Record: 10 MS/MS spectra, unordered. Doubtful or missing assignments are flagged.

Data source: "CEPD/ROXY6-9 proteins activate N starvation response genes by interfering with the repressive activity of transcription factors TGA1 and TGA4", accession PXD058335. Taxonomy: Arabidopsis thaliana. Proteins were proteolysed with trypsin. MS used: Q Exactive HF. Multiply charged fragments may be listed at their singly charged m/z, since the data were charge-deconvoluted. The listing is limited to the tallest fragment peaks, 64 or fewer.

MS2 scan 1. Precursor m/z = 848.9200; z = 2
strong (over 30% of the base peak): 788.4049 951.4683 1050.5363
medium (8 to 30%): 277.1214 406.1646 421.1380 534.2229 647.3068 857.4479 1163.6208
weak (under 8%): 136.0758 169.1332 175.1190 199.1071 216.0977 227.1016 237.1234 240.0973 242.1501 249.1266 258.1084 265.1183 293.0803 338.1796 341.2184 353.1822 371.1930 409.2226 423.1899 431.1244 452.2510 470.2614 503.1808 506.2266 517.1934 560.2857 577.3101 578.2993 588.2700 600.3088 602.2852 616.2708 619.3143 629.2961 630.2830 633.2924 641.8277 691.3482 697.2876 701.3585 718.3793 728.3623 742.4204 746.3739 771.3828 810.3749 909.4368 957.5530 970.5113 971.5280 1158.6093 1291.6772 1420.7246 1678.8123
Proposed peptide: LM(diox)EQLVYPNPAAYR - high, 90%
Matched peaks: {"951.4683": "y8", "788.4049": "y7", "1050.5363": "y9", "277.1214": "b2", "1163.6208": "y10", "534.2229": "b4", "647.3068": "b5", "421.1380": "internal-M(diox)EQ", "406.1646": "b3", "577.3101": "y5", "1420.7246": "y12", "258.1084": "internal-EQ", "746.3739": "b6", "619.3143": "a5", "293.0803": "internal-M(diox)E", "249.1266": "a2", "1291.6772": "y11", "353.1822": "internal-EQL-H2O", "371.1930": "internal-EQL", "175.1190": "y1", "338.1796": "y2", "691.3482": "y6", "242.1501": "internal-QL", "409.2226": "y3", "136.0758": "imm Y", "240.0973": "internal-EQ-H2O", "506.2266": "a4", "341.2184": "internal-QLV", "517.1934": "b4-NH3", "718.3793": "a6", "909.4368": "b7", "470.2614": "internal-EQLV", "560.2857": "y5-NH3", "630.2830": "b5-NH3", "728.3623": "b6-H2O", "629.2961": "b5-H2O", "771.3828": "y7-NH3"}

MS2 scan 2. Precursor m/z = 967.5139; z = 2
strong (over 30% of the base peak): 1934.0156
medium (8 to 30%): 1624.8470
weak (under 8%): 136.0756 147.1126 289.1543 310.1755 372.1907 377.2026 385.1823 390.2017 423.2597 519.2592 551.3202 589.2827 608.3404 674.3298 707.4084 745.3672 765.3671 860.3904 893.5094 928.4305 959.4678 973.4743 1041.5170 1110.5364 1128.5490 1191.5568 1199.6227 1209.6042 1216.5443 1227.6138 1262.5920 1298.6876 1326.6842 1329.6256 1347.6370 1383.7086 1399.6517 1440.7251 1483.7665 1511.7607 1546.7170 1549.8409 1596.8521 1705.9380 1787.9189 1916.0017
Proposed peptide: (fo)-AERPPWYLSVVGGALYK - moderate, 75%
Matched peaks: {"1934.0156": "precursor", "1624.8470": "b15", "310.1755": "y2", "1511.7607": "b14", "1326.6842": "b11", "1549.8409": "y14", "385.1823": "b3", "1209.6042": "b10-H2O", "1227.6138": "b10", "1440.7251": "b13", "1110.5364": "b9-H2O", "608.3404": "y6", "147.1126": "y1", "1383.7086": "b12", "1596.8521": "a15", "1128.5490": "b9", "423.2597": "y3", "136.0756": "imm Y", "1041.5170": "b8", "707.4084": "y7", "1787.9189": "b16", "928.4305": "b7", "1483.7665": "a14", "1705.9380": "y15", "765.3671": "b6", "1298.6876": "a11", "893.5094": "y9", "551.3202": "y5", "1199.6227": "a10"}

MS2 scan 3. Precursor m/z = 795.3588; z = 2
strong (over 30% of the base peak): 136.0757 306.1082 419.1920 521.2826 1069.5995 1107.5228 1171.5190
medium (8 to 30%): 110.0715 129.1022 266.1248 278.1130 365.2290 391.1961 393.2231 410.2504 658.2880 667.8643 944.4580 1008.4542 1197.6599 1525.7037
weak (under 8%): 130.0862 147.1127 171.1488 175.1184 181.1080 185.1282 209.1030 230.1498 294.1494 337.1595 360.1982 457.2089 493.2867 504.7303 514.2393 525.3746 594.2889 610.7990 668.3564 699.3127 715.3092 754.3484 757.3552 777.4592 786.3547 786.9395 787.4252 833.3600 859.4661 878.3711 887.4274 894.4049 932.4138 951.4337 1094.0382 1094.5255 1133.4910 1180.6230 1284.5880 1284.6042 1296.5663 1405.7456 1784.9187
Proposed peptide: (fo)-NYIYGGHVSNYM(ox)K - high, 85%
Matched peaks: {"306.1082": "b2", "1171.5190": "y10", "1107.5228": "y10-CH4SO", "136.0757": "imm Y", "419.1920": "b3", "1008.4542": "y9", "278.1130": "a2", "944.4580": "y9-CH4SO", "391.1961": "a3", "658.2880": "y5", "110.0715": "imm H", "129.1022": "y1-H2O", "833.3600": "b7", "147.1127": "y1", "951.4337": "y8", "757.3552": "y6", "294.1494": "y2", "1284.6042": "y11", "594.2889": "y5-CH4SO", "1296.5663": "b11", "130.0862": "y1-NH3", "786.3547": "precursor-H2O^2+", "1133.4910": "b10", "894.4049": "y7", "932.4138": "b8", "504.7303": "y9^2+", "457.2089": "y3", "230.1498": "y2-CH4SO"}

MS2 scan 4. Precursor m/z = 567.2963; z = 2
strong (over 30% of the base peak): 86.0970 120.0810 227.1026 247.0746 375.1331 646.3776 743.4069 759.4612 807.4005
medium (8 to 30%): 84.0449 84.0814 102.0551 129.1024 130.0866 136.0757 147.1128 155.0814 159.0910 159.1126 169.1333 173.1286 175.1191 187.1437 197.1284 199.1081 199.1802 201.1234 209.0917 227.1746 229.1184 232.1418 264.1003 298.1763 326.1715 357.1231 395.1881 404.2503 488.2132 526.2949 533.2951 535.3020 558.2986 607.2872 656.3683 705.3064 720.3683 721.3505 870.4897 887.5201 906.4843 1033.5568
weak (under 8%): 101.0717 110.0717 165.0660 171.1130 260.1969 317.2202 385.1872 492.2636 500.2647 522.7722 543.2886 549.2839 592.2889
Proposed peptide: (fo)-AM(ox)QLLESGLK - high, 85%
Matched peaks: {"86.0970": "imm L/I", "646.3776": "y6", "247.0746": "b2", "375.1331": "b3", "759.4612": "y7", "147.1128": "y1", "404.2503": "y4", "533.2951": "y5", "129.1024": "y1-H2O", "887.5201": "y8", "357.1231": "b3-H2O", "870.4897": "y8-NH3", "488.2132": "b4", "130.0866": "y1-NH3", "84.0814": "imm K-NH3", "84.0449": "imm E-H2O", "535.3020": "precursor-CH4SO^2+", "102.0551": "imm E", "101.0717": "imm Q", "317.2202": "y3", "260.1969": "y2"}

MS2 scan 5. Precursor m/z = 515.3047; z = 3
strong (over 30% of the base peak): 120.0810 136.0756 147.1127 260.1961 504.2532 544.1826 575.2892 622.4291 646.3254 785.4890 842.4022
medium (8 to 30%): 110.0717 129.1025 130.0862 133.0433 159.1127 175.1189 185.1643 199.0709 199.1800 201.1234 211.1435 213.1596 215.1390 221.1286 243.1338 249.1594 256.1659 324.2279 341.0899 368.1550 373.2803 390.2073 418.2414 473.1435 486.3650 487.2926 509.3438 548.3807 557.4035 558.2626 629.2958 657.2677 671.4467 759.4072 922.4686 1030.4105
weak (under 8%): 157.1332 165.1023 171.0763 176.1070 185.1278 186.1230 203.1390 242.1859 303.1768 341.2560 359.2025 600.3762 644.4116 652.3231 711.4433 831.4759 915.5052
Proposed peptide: (cam)-KLPLIYLAANSGAR - very low, 25% or K(cam)LPLIYLAANSGAR - very low, 5%
Matched peaks, assuming the first: {"646.3254": "y7", "136.0756": "imm Y", "785.4890": "b6", "575.2892": "y6", "622.4291": "b5", "504.2532": "y5", "759.4072": "y8", "487.2926": "internal-PLIY", "324.2279": "internal-LPL", "175.1189": "y1", "211.1435": "internal-LP", "390.2073": "y4", "256.1659": "internal-LAA", "922.4686": "y9", "509.3438": "b4", "629.2958": "y7-NH3", "558.2626": "y6-NH3", "157.1332": "internal-LA-CO", "303.1768": "y3", "600.3762": "internal-PLIYL", "186.1230": "b1", "185.1278": "internal-LA"}

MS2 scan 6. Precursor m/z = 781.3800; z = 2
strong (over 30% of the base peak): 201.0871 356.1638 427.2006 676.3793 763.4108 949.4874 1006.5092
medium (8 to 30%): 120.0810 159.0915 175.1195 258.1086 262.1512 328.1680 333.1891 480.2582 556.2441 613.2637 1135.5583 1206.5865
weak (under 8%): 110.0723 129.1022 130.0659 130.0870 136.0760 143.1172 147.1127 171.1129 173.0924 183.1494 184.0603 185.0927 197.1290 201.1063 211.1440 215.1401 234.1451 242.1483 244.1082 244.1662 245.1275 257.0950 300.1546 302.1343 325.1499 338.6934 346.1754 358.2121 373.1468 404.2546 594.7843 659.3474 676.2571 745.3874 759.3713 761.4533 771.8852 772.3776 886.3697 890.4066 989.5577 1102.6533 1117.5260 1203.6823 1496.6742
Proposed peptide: C(pyrocam)LVAEGWSPVFASR - moderate, 75%
Matched peaks: {"1006.5092": "y9", "356.1638": "b3", "763.4108": "y7", "676.3793": "y6", "427.2006": "b4", "949.4874": "y8", "201.0871": "internal-AE", "258.1086": "internal-AEG", "1135.5583": "y10", "1206.5865": "y11", "613.2637": "b6", "328.1680": "a3", "262.1512": "y2", "120.0810": "imm F", "480.2582": "y4", "556.2441": "b5", "159.0915": "imm W", "175.1195": "y1", "333.1891": "y3", "300.1546": "internal-VAE", "171.1129": "internal-VA", "173.0924": "internal-AE-CO", "197.1290": "internal-PV", "772.3776": "precursor-H2O^2+", "245.1275": "y2-NH3", "257.0950": "b2", "886.3697": "b8", "659.3474": "y6-NH3", "244.1082": "internal-GW", "185.0927": "internal-SP", "143.1172": "internal-VA-CO"}

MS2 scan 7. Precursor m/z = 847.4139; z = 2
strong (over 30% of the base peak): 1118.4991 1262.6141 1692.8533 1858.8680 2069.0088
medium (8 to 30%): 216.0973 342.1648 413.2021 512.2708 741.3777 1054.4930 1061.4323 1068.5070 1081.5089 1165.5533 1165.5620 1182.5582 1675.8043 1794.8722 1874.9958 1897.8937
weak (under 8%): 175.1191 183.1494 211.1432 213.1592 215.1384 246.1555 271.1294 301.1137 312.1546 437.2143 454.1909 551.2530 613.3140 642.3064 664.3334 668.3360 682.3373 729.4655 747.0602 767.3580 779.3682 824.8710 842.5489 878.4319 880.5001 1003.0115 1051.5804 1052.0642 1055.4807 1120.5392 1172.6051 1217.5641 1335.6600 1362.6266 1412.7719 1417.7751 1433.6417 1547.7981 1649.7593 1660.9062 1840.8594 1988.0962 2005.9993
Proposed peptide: (fo)-ELAAVTGGTVSTNSGSSK - low, 40%
Matched peaks: {"413.2021": "b4", "1182.5582": "y13", "342.1648": "b3", "1081.5089": "y12", "512.2708": "b5", "767.3580": "y8", "613.3140": "b6", "271.1294": "b2"}

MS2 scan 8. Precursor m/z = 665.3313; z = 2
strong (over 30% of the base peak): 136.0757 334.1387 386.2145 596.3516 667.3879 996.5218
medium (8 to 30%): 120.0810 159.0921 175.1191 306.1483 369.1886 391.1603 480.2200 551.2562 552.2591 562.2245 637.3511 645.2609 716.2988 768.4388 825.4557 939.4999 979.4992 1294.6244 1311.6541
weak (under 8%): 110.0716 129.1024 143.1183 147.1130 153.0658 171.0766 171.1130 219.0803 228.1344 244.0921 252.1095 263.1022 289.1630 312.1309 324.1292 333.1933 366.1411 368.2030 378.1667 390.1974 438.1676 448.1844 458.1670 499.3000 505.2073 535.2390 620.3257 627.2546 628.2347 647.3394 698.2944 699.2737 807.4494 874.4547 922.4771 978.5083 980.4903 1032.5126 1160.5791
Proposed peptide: (fo)-AAYGNGTAPIPNR - high, 90%
Matched peaks: {"136.0757": "imm Y", "386.2145": "y3", "596.3516": "y5", "334.1387": "b3", "996.5218": "y10", "667.3879": "y6", "825.4557": "y8", "391.1603": "b4", "939.4999": "y9", "562.2245": "b6", "175.1191": "y1", "645.2609": "b7-H2O", "979.4992": "y10-NH3", "768.4388": "y7", "369.1886": "y3-NH3", "716.2988": "b8-H2O", "306.1483": "a3", "978.5083": "y10-H2O", "171.0766": "b2", "368.2030": "y3-H2O", "153.0658": "b2-H2O", "807.4494": "y8-H2O", "505.2073": "b5", "922.4771": "y9-NH3", "289.1630": "y2", "499.3000": "y4"}

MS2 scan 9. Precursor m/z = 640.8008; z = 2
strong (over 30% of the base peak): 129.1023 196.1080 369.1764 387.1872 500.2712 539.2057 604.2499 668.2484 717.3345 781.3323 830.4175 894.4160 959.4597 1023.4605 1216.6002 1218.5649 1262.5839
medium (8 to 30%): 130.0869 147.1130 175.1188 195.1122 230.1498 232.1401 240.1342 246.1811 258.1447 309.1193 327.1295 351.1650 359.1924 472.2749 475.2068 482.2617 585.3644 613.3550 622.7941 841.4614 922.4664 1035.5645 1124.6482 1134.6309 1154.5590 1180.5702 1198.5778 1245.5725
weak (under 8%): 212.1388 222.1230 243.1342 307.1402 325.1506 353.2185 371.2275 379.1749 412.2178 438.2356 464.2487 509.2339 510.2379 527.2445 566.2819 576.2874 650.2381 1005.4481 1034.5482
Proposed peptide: (fo)-TKELLEC(cam)M(ox)GR - moderate, 80% or T(fo)KELLEC(cam)M(ox)GR - very low, 5%
Matched peaks, assuming the first: {"781.3323": "y6", "894.4160": "y7", "668.2484": "y5", "387.1872": "b3", "369.1764": "b3-H2O", "717.3345": "y6-CH4SO", "1023.4605": "y8", "830.4175": "y7-CH4SO", "500.2712": "b4", "539.2057": "y4", "959.4597": "y8-CH4SO", "604.2499": "y5-CH4SO", "240.1342": "b2-H2O", "258.1447": "b2", "472.2749": "a4", "475.2068": "y4-CH4SO", "359.1924": "a3", "585.3644": "a5", "613.3550": "b5", "230.1498": "a2", "232.1401": "y2", "175.1188": "y1", "482.2617": "b4-H2O", "353.2185": "internal-KEL-H2O", "243.1342": "internal-EL", "379.1749": "y3", "371.2275": "internal-KEL", "650.2381": "y5-H2O", "1005.4481": "y8-H2O"}

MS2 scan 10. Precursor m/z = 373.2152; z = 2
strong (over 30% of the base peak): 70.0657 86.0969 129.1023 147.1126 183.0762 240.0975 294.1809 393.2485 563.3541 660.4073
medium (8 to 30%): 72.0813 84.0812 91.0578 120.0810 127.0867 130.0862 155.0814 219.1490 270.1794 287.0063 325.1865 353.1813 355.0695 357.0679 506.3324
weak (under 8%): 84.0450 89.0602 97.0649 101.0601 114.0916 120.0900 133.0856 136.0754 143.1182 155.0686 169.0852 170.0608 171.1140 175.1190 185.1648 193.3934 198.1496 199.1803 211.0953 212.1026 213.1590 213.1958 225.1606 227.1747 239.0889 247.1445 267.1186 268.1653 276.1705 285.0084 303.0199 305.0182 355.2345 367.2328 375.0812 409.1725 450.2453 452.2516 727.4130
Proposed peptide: (fo)-GPGLVFK - high, 90%
Matched peaks: {"70.0657": "imm P", "240.0975": "b3", "147.1126": "y1", "660.4073": "y6", "294.1809": "y2", "183.0762": "b2", "563.3541": "y5", "393.2485": "y3", "86.0969": "imm L/I", "129.1023": "y1-H2O", "130.0862": "y1-NH3", "353.1813": "b4", "155.0814": "a2", "84.0812": "imm K-NH3", "120.0810": "imm F", "72.0813": "imm V", "270.1794": "internal-GLV", "506.3324": "y4", "325.1865": "a4", "219.1490": "internal-VF-CO", "276.1705": "y2-H2O", "212.1026": "a3", "185.1648": "internal-LV-CO", "247.1445": "internal-VF", "213.1590": "internal-LV", "171.1140": "internal-GL", "367.2328": "internal-PGLV", "268.1653": "internal-PGL", "143.1182": "internal-GL-CO", "452.2516": "b5"}